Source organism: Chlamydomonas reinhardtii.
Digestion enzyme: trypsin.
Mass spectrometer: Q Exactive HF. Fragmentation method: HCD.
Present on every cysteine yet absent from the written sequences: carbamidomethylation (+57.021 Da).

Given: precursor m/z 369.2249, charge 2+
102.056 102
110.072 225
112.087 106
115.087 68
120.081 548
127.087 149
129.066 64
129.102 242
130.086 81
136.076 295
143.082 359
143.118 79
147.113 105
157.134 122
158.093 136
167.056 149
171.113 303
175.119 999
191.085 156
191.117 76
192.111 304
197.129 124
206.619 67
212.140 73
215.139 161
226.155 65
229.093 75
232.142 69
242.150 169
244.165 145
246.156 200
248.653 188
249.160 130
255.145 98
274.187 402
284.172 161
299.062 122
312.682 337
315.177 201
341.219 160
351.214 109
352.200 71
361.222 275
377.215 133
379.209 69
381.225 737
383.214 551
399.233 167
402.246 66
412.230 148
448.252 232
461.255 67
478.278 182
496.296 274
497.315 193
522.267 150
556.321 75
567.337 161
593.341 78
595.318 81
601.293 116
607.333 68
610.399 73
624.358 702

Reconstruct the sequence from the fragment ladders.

The precursor at m/z 369.2249, charge 2+, has a neutral mass of 736.435 Da.

y ladder, starting at 19.018 for water plus a proton, read from the C-terminus:
y1 175.119: +156.101 = R
y2 246.156: +71.037 = A
y3 383.214: +137.058 = H
y4 496.296: +113.082 = L/I
y5 567.337: +71.041 = A
y6 624.358: +57.021 = G
Gap from the last y ion to MH+: 113.08 = L/I

For the b series, read from the N-terminus and start from a proton (1.007):
b2 171.113: +170.106 = maybe A + V, or G + L/I; order not shown
b3 242.150: +71.037 = A

LGAIHAR, calculated mass 736.434 Da, is the peptide that was matched. Telling L from I takes more than these masses.

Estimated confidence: 99%
What each peak is: 175.119: y1, 624.358: y6, 383.214: y3, 312.682: y6^2, 171.113: b2, 496.296: y4, 110.072: imm. H, 246.156: y2, 248.653: y4^2, 242.150: b3, 284.172: y5^2, 567.337: y5, 158.093: y1-NH3, 112.087: imm. R-NH3, 143.118: a2, 379.209: internal GAIH, 607.333: y6-NH3